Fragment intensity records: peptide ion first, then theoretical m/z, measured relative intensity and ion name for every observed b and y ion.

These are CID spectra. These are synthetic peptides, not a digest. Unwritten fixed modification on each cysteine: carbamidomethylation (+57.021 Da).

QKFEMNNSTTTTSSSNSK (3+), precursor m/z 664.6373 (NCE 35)
218.114, 0.1% [y4 2+]; 234.145, 2.8% [y2]; 257.161, 1.4% [b2]; 267.140, 0.5% [b4 2+]; 305.146, 0.6% [y6 2+]; 348.188, 6.9% [y3]; 355.669, 2.7% [y7 2+]; 404.229, 2.2% [b3];
406.193, 5.7% [y8 2+]; 435.220, 23.2% [y4]; 446.703, 9.0% [b7 2+]; 456.717, 10.5% [y9 2+]; 490.219, 17.6% [b8 2+]; 507.241, 7.2% [y10 2+]; 522.252, 54.0% [y5]; 533.272, 17.0% [b4];
540.743, 11.0% [b9 2+]; 550.757, 6.3% [y11 2+]; 591.266, 32.5% [b10 2+]; 607.778, 9.9% [y12 2+]; 609.284, 100.0% [y6]; 641.790, 36.4% [b11 2+]; 664.800, 0.1% [y13 2+]; 692.314, 29.9% [b12 2+];
710.332, 93.0% [y7]; 730.320, 11.2% [y14 2+]; 735.830, 24.1% [b13 2+]; 778.355, 5.8% [b6]; 779.346, 13.9% [b14 2+]; 794.841, 4.5% [y15 2+]; 811.379, 88.7% [y8]; 822.862, 6.9% [b15 2+];
868.376, 14.5% [y16 2+]; 879.884, 6.4% [b16 2+]; 892.398, 6.9% [b7]; 912.427, 77.4% [y9]; 923.400, 6.3% [b17 2+]; 932.423, 3.1% [y17 2+]; 979.430, 7.9% [b8]; 1013.475, 37.4% [y10];
1080.478, 10.0% [b9]; 1100.507, 10.0% [y11]; 1181.526, 5.2% [b10]; 1214.550, 1.0% [y12]; 1282.573, 0.9% [b11]; 1328.592, 0.1% [y13]; 1383.621, 0.1% [b12]; 1470.653, 0.1% [b13]

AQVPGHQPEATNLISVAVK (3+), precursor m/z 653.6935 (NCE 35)
200.103, 48.5% [b2]; 246.181, 3.3% [y2]; 295.656, 0.7% [b6 2+]; 299.171, 76.3% [b3]; 308.705, 1.5% [y6 2+]; 317.218, 5.6% [y3]; 365.247, 1.8% [y7 2+]; 396.224, 4.3% [b4];
408.212, 4.1% [b8 2+]; 416.287, 6.9% [y4]; 422.269, 4.9% [y8 2+]; 453.246, 5.9% [b5]; 472.733, 20.5% [b9 2+]; 472.792, 20.5% [y9 2+]; 503.319, 31.6% [y5]; 508.251, 16.6% [b10 2+];
508.311, 16.6% [y10 2+]; 558.775, 26.6% [b11 2+]; 572.832, 7.6% [y11 2+]; 590.305, 8.7% [b6]; 615.797, 23.2% [b12 2+]; 616.403, 100.0% [y6]; 621.359, 19.8% [y12 2+]; 672.339, 84.0% [b13 2+];
685.388, 1.4% [y13 2+]; 718.363, 11.0% [b7]; 728.881, 26.0% [b14 2+]; 729.487, 39.8% [y7]; 753.917, 4.8% [y14 2+]; 772.397, 10.3% [b15 2+]; 782.428, 10.3% [y15 2+]; 815.416, 1.7% [b8];
843.530, 25.7% [y8]; 857.450, 15.1% [b17 2+]; 906.984, 18.7% [b18 2+]; 944.458, 18.4% [b9]; 944.518, 18.4% [y18 2+]; 944.578, 18.4% [y9]; 1015.496, 16.6% [b10]; 1015.615, 16.6% [y10];
1116.543, 4.1% [b11]; 1230.586, 0.6% [b12]; 1241.710, 5.4% [y12]; 1369.769, 0.2% [y13]

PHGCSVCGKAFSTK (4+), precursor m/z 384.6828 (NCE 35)
118.063, 0.1% [b2 2+]; 124.584, 0.1% [y2 2+]; 146.574, 0.1% [b3 2+]; 147.113, 1.1% [y1]; 168.100, 0.1% [y3 2+]; 226.589, 8.7% [b4 2+]; 235.119, 1.7% [b2]; 241.634, 1.0% [y4 2+];
246.810, 0.1% [y7 3+]; 248.160, 0.7% [y2]; 270.105, 1.3% [b5 2+]; 292.140, 1.2% [b3]; 300.153, 5.0% [y8 3+]; 319.639, 4.0% [b6 2+]; 328.478, 1.4% [b9 3+]; 333.176, 2.7% [y9 3+];
335.193, 2.7% [y3]; 341.200, 1.6% [y6 2+]; 369.711, 9.3% [y7 2+]; 399.655, 0.9% [b7 2+]; 401.180, 0.5% [b11 3+]; 415.530, 1.1% [y11 3+]; 428.165, 0.9% [b8 2+]; 430.190, 2.0% [b12 3+];
434.537, 1.3% [y12 3+]; 449.726, 100.0% [y8 2+]; 452.171, 3.6% [b4]; 480.224, 0.8% [y13 3+]; 482.261, 1.1% [y4]; 499.260, 9.0% [y9 2+]; 539.203, 9.2% [b5]; 542.776, 5.6% [y10 2+];
553.298, 0.9% [y5]; 601.266, 1.1% [b11 2+]; 638.271, 1.3% [b6]; 644.782, 0.2% [b12 2+]; 651.302, 0.2% [y12 2+]; 681.393, 0.2% [y6]; 695.306, 0.1% [b13 2+]; 738.414, 0.1% [y7];
798.302, 0.1% [b7]; 855.324, 0.1% [b8]; 898.445, 0.1% [y8]

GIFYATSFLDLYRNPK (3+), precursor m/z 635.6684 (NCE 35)
244.166, 0.1% [y2]; 257.658, 0.1% [y4 2+]; 318.181, 6.5% [b3]; 339.190, 0.1% [y5 2+]; 358.208, 0.4% [y3]; 395.732, 0.5% [y6 2+]; 453.246, 3.6% [y7 2+]; 481.245, 2.8% [b4];
509.788, 0.5% [y8 2+]; 514.310, 0.2% [y4]; 552.282, 4.0% [b5]; 583.322, 2.5% [y9 2+]; 626.838, 3.5% [y10 2+]; 653.329, 1.3% [b6]; 677.362, 12.1% [y11 2+]; 677.373, 12.1% [y5];
712.880, 50.0% [y12 2+]; 740.361, 0.6% [b7]; 774.398, 0.1% [b13 2+]; 790.457, 0.2% [y6]; 794.412, 42.0% [y13 2+]; 867.946, 100.0% [y14 2+]; 887.430, 0.1% [b8]; 905.484, 0.1% [y7];
924.488, 0.1% [y15 2+]; 1000.514, 0.1% [b9]; 1018.568, 0.1% [y8]; 1115.541, 0.1% [b10]; 1391.688, 0.1% [b12]

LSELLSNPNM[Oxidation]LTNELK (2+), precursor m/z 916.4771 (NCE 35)
260.197, 0.4% [y2]; 330.166, 4.0% [b3]; 389.239, 1.4% [y3]; 443.250, 7.2% [b4]; 489.750, 0.1% [y8 2+]; 503.282, 4.8% [y4]; 538.276, 5.4% [y9 2+]; 556.334, 7.6% [b5];
595.298, 0.7% [y10 2+]; 604.330, 8.8% [y5]; 638.814, 0.6% [y11 2+]; 643.366, 4.4% [b6]; 695.356, 3.7% [y12 2+]; 717.414, 7.5% [y6]; 751.898, 5.1% [y13 2+]; 757.409, 14.3% [b7];
816.419, 5.0% [y14 2+]; 854.462, 1.1% [b8]; 859.935, 1.0% [y15 2+]; 864.450, 4.0% [y7]; 968.505, 1.2% [b9]; 978.492, 4.1% [y8]; 1075.545, 100.0% [y9]; 1115.540, 2.7% [b10];
1189.588, 38.2% [y10]; 1228.624, 4.3% [b11]; 1276.620, 57.2% [y11]; 1329.672, 3.5% [b12]; 1389.704, 12.7% [y12]; 1443.715, 2.0% [b13]; 1502.788, 0.7% [y13]; 1572.757, 3.8% [b14];
1685.841, 5.3% [b15]

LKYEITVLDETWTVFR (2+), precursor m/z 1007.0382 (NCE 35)
322.187, 4.0% [y2]; 405.250, 4.4% [b3]; 421.256, 4.6% [y3]; 522.303, 14.0% [y4]; 527.254, 2.4% [y8 2+]; 534.292, 9.2% [b4]; 538.305, 0.8% [b9 2+]; 583.796, 0.4% [y9 2+];
633.330, 0.8% [y10 2+]; 647.376, 17.4% [b5]; 653.350, 0.7% [b11 2+]; 708.383, 16.2% [y5]; 740.396, 1.8% [y12 2+]; 746.390, 1.6% [b12 2+]; 748.424, 11.3% [b6]; 809.430, 15.5% [y6];
846.448, 0.8% [b14 2+]; 847.492, 39.8% [b7]; 886.449, 3.5% [y14 2+]; 919.982, 2.3% [b15 2+]; 938.473, 28.8% [y7]; 960.576, 33.3% [b8]; 1053.500, 64.7% [y8]; 1075.603, 15.6% [b9];
1166.584, 100.0% [y9]; 1204.646, 7.6% [b10]; 1265.652, 33.0% [y10]; 1305.694, 8.0% [b11]; 1366.700, 55.2% [y11]; 1479.784, 16.7% [y12]; 1491.773, 7.3% [b12]; 1592.821, 3.3% [b13];
1608.827, 9.3% [y13]; 1691.889, 3.7% [b14]; 1771.890, 15.0% [y14]; 1838.958, 2.2% [b15]

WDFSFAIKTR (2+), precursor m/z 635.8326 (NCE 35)
276.167, 8.9% [y2]; 294.695, 0.4% [y5 2+]; 302.114, 14.9% [b2]; 368.229, 5.4% [y6 2+]; 404.262, 24.8% [y3]; 411.745, 3.4% [y7 2+]; 449.182, 7.0% [b3]; 485.279, 100.0% [y8 2+];
498.253, 0.5% [b8 2+]; 517.346, 18.2% [y4]; 536.214, 4.3% [b4]; 542.793, 18.0% [y9 2+]; 548.777, 1.5% [b9 2+]; 588.383, 32.1% [y5]; 683.282, 2.5% [b5]; 735.451, 27.3% [y6];
754.320, 3.2% [b6]; 822.483, 35.6% [y7]; 867.404, 3.7% [b7]; 969.552, 28.2% [y8]; 995.499, 1.2% [b8]; 1084.579, 5.9% [y9]; 1096.546, 5.1% [b9]

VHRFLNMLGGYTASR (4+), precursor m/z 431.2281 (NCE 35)
131.750, 0.7% [b3 3+]; 167.098, 4.2% [y3 2+]; 175.119, 12.3% [y1]; 180.773, 0.5% [b4 3+]; 197.121, 2.1% [b3 2+]; 217.622, 25.1% [y4 2+]; 218.468, 8.5% [b5 3+]; 237.135, 23.4% [b2];
256.482, 6.7% [b6 3+]; 262.151, 50.0% [y2]; 270.656, 3.9% [b4 2+]; 299.153, 4.0% [y5 2+]; 300.162, 4.1% [b7 3+]; 327.198, 37.6% [b5 2+]; 327.664, 37.6% [y6 2+]; 333.188, 49.1% [y3];
337.857, 11.3% [b8 3+]; 356.175, 2.4% [y7 2+]; 356.864, 7.4% [b9 3+]; 375.871, 17.6% [b10 3+]; 384.219, 51.2% [b6 2+]; 393.236, 14.2% [b3]; 430.225, 0.4% [b11 3+]; 434.236, 1.8% [y4];
449.739, 82.8% [b7 2+]; 463.908, 76.2% [b12 3+]; 478.237, 4.9% [y9 2+]; 487.587, 10.7% [b13 3+]; 506.281, 40.0% [b8 2+]; 516.598, 9.0% [b14 3+]; 534.792, 37.6% [b9 2+]; 540.304, 6.1% [b4];
541.612, 10.1% [y14 3+]; 563.303, 100.0% [b10 2+]; 591.800, 1.0% [y11 2+]; 597.299, 3.6% [y5]; 644.835, 98.8% [b11 2+]; 653.388, 5.3% [b5]; 654.321, 3.5% [y6]; 665.335, 0.9% [y12 2+];
695.358, 24.0% [b12 2+]; 711.342, 1.0% [y7]; 767.431, 3.4% [b6]; 774.393, 0.4% [b14 2+]; 898.472, 2.2% [b7]; 1125.599, 0.4% [b10]

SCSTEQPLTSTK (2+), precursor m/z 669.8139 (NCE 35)
248.070, 23.3% [b2]; 248.160, 23.3% [y2]; 335.102, 28.2% [b3]; 335.193, 28.2% [y3]; 387.721, 0.3% [y7 2+]; 436.150, 24.5% [b4]; 436.240, 24.5% [y4]; 452.243, 0.6% [y8 2+];
502.767, 1.1% [y9 2+]; 546.283, 3.3% [y10 2+]; 549.324, 3.7% [y5]; 565.192, 16.9% [b5]; 626.298, 6.1% [y11 2+]; 646.377, 100.0% [y6]; 693.251, 24.3% [b6]; 774.436, 53.7% [y7];
790.304, 1.1% [b7]; 903.388, 42.2% [b8]; 903.478, 42.2% [y8]; 1004.435, 48.8% [b9]; 1004.526, 48.8% [y9]; 1091.467, 86.7% [b10]; 1091.558, 86.7% [y10]; 1192.515, 3.8% [b11];
1251.589, 0.1% [y11]

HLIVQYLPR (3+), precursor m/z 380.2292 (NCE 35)
175.119, 7.3% [y1]; 193.132, 5.0% [y3 2+]; 232.155, 6.9% [b4 2+]; 251.150, 2.4% [b2]; 272.172, 43.8% [y2]; 274.663, 14.6% [y4 2+]; 296.184, 92.2% [b5 2+]; 338.692, 14.2% [y5 2+];
364.234, 20.4% [b3]; 385.256, 16.5% [y3]; 388.227, 1.3% [y6 2+]; 434.258, 33.9% [b7 2+]; 463.303, 43.6% [b4]; 482.784, 17.1% [b8 2+]; 501.311, 0.4% [y8 2+]; 548.319, 100.0% [y4];
591.361, 33.9% [b5]; 676.378, 1.3% [y5]; 754.425, 12.0% [b6]; 867.509, 0.5% [b7]

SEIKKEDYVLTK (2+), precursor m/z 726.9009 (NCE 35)
217.082, 8.3% [b2]; 248.160, 13.0% [y2]; 330.166, 9.1% [b3]; 358.203, 3.3% [b6 2+]; 361.245, 12.0% [y3]; 415.716, 1.7% [b7 2+]; 434.227, 0.3% [y7 2+]; 458.261, 5.3% [b4];
460.313, 5.9% [y4]; 497.248, 3.8% [b8 2+]; 498.274, 4.9% [y8 2+]; 562.322, 33.3% [y9 2+]; 586.356, 9.7% [b5]; 603.324, 8.7% [b10 2+]; 618.864, 100.0% [y10 2+]; 623.376, 59.2% [y5];
653.848, 16.2% [b11 2+]; 683.385, 13.2% [y11 2+]; 715.398, 12.2% [b6]; 738.403, 19.0% [y6]; 830.425, 49.0% [b7]; 867.446, 51.8% [y7]; 993.489, 6.8% [b8]; 995.541, 91.7% [y8];
1092.557, 24.8% [b9]; 1123.636, 19.7% [y9]; 1205.641, 36.5% [b10]; 1236.720, 4.5% [y10]; 1306.689, 12.9% [b11]

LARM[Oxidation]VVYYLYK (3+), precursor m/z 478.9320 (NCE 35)
147.113, 0.6% [y1]; 171.118, 0.5% [b3 2+]; 185.128, 2.1% [b2]; 212.134, 0.3% [y3 2+]; 244.636, 1.1% [b4 2+]; 294.170, 12.5% [b5 2+]; 310.176, 3.9% [y2]; 341.230, 1.1% [b3];
343.705, 39.2% [b6 2+]; 375.197, 21.1% [y5 2+]; 423.260, 8.8% [y3]; 424.731, 5.5% [y6 2+]; 425.236, 12.0% [b7 2+]; 474.265, 0.8% [y7 2+]; 488.265, 2.1% [b4]; 506.768, 4.1% [b8 2+];
547.783, 0.8% [y8 2+]; 563.310, 3.4% [b9 2+]; 586.324, 22.2% [y4]; 587.333, 26.6% [b5]; 625.834, 12.2% [y9 2+]; 644.842, 1.8% [b10 2+]; 661.352, 12.1% [y10 2+]; 686.402, 12.9% [b6];
749.387, 100.0% [y5]; 848.455, 7.3% [y6]; 849.465, 6.2% [b7]; 947.524, 0.6% [y7]; 1012.528, 0.4% [b8]; 1094.559, 0.1% [y8]; 1125.613, 0.2% [b9]

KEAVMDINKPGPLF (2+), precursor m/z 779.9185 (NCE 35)
258.145, 11.2% [b2]; 279.170, 0.6% [y2]; 329.182, 5.5% [b3]; 376.223, 9.9% [y3]; 394.205, 0.6% [b7 2+]; 428.250, 16.9% [b4]; 433.245, 4.7% [y4]; 443.263, 2.6% [y8 2+];
451.226, 0.5% [b8 2+]; 515.273, 0.4% [b9 2+]; 530.297, 100.0% [y5]; 559.291, 23.4% [b5]; 563.800, 1.1% [b10 2+]; 566.297, 1.5% [y10 2+]; 592.311, 0.4% [b11 2+]; 640.837, 7.3% [b12 2+];
651.350, 0.9% [y12 2+]; 658.392, 27.6% [y6]; 674.318, 51.8% [b6]; 697.379, 33.8% [b13 2+]; 715.871, 3.1% [y13 2+]; 772.435, 29.6% [y7]; 787.402, 17.7% [b7]; 885.519, 69.0% [y8];
901.445, 18.5% [b8]; 1000.546, 74.5% [y9]; 1029.540, 56.9% [b9]; 1126.593, 2.8% [b10]; 1131.587, 97.9% [y10]; 1183.614, 9.2% [b11]; 1230.655, 23.1% [y11]; 1280.667, 0.7% [b12];
1301.692, 32.4% [y12]; 1393.751, 0.2% [b13]; 1430.735, 18.9% [y13]

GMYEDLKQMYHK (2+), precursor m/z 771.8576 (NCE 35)
284.172, 17.9% [y2]; 352.133, 11.4% [b3]; 419.194, 0.4% [b7 2+]; 447.235, 21.4% [y3]; 474.260, 5.6% [y7 2+]; 481.175, 6.9% [b4]; 483.223, 1.6% [b8 2+]; 531.774, 14.7% [y8 2+];
578.276, 55.7% [y4]; 596.202, 38.1% [b5]; 596.295, 38.1% [y9 2+]; 630.275, 2.2% [b10 2+]; 677.827, 100.0% [y10 2+]; 698.805, 98.5% [b11 2+]; 706.334, 64.0% [y5]; 709.286, 54.8% [b6];
743.347, 18.6% [y11 2+]; 834.429, 67.3% [y6]; 837.381, 10.0% [b7]; 947.513, 85.1% [y7]; 965.440, 33.3% [b8]; 1062.540, 56.0% [y8]; 1096.480, 35.0% [b9]; 1191.583, 22.8% [y9];
1259.543, 86.4% [b10]; 1354.646, 10.6% [y10]; 1396.602, 29.5% [b11]